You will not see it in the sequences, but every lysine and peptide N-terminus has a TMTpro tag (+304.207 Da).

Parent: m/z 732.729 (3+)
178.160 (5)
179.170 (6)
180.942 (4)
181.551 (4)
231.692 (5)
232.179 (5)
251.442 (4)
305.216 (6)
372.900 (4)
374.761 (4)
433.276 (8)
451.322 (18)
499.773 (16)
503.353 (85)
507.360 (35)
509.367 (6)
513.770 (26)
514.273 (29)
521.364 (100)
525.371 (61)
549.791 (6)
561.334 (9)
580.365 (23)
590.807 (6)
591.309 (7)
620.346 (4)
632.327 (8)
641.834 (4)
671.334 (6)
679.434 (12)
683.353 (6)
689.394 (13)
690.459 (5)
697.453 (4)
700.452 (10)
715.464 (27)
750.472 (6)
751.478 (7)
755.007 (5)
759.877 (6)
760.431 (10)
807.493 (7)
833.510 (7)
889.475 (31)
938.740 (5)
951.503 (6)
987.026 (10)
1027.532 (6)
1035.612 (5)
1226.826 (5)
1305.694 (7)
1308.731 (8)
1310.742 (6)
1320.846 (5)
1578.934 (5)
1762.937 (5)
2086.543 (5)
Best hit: QQQAEHATTM(+15.99)AVEK (near certain, 99%)
Mods: oxidation on M10
Chemical formula: C80[13C]14H156N22[15N]4O31S
Intensity explained: 29%
Cleavages seen: 10 of 13
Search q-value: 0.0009
Source protein: Rootletin (Crocc, Q8CJ40)
Protein positions: 774-787
Taxon: Mus musculus
Measured neutral mass: 2195.165 Da
Stretches of unproven order: A7-M10
Peak annotations: 451.322 y1 +K; 580.365 y2 +E; 679.434 y3 +V; 750.472 y4 +A; 433.276 b1 +Q; 561.334 b2 +Q; 689.394 b3 +Q; 760.431 b4 +A; 889.475 b5 +E; 513.770 b6++ +H; 833.510 y5-CH4SO; 1035.612 y7-CH4SO; 590.807 b8-H2O++; 305.216 whole tag; 514.273 b6++ isotope; 591.309 b8-H2O++ isotope

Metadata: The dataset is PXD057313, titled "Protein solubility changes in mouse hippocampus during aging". The sample was obtained from Mus musculus. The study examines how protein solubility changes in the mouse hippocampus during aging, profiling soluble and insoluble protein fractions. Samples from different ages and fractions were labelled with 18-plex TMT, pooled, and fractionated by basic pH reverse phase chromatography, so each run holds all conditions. Digested with trypsin. MS instrument: Orbitrap Exploris 480 | fragmentation: HCD.